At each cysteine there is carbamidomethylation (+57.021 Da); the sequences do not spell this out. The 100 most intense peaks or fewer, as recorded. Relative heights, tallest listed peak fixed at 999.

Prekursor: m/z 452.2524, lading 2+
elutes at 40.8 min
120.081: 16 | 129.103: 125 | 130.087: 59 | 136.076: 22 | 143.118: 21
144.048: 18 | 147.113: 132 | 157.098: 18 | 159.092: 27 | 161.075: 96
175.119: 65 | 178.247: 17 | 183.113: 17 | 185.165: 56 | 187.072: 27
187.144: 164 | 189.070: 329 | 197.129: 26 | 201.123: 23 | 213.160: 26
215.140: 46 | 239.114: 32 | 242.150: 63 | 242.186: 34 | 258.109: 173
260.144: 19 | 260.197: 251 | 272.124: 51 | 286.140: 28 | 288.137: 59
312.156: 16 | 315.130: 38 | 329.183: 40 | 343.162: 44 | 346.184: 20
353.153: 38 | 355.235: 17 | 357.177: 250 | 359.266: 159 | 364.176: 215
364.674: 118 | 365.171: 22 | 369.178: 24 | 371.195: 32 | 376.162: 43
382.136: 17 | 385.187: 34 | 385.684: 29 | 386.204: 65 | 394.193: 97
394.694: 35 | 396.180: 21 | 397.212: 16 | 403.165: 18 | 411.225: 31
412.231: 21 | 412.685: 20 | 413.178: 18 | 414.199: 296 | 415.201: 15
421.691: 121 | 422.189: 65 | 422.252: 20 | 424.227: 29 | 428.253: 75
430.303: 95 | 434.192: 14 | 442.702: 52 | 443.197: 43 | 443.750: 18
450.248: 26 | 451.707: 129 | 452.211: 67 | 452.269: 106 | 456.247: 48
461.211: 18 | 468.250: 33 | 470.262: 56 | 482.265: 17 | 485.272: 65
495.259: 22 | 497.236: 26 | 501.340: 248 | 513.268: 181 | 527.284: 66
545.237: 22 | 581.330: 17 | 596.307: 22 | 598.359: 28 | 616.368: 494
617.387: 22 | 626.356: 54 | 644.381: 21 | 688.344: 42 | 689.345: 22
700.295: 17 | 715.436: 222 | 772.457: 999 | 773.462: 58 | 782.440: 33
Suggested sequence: MGVDAAVLK, 99%
Chemical formula: C39H70N10O12S | Calculated mass: 902.4895 Da | Precursor error: +0.8 ppm | Bond coverage: 8 of 8 | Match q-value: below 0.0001 | Neutral mass: 902.490 Da
Annotation: y1+ 147.113 | y2+ 260.197 | y3+ 359.266 | y4+ 430.303 | y5+ 501.340 | y6+ 616.368 | y7+ 715.436 | y8+ 772.457 | b2+ 189.070 | b3+ 288.137 | b4+ 403.165 | b6+ 545.237 | y1-H2O+ 129.103 | y1-NH3+ 130.087 | y2-H2O+ 242.186 | y6-H2O+ 598.359 | a2+ 161.075 | a3+ 260.144 | int GV 157.098 | int VL-CO 185.165 | int DA 187.072 | int VL 213.160 | int AAV 242.150 | int DAA 258.109 | int GVD 272.124 | int VDA 286.140 | int GVDA 343.162 | int AAVL 355.235 | int VDAA 357.177 | y8+ isotope 773.462

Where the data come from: The sample was sourced from Moorella thermoacetica ATCC 39073. Conditions of this sample: strain: ATCC 39073. The peptides result from digestion with trypsin. MS2 spectra: HCD, acquired on Orbitrap Fusion Lumos.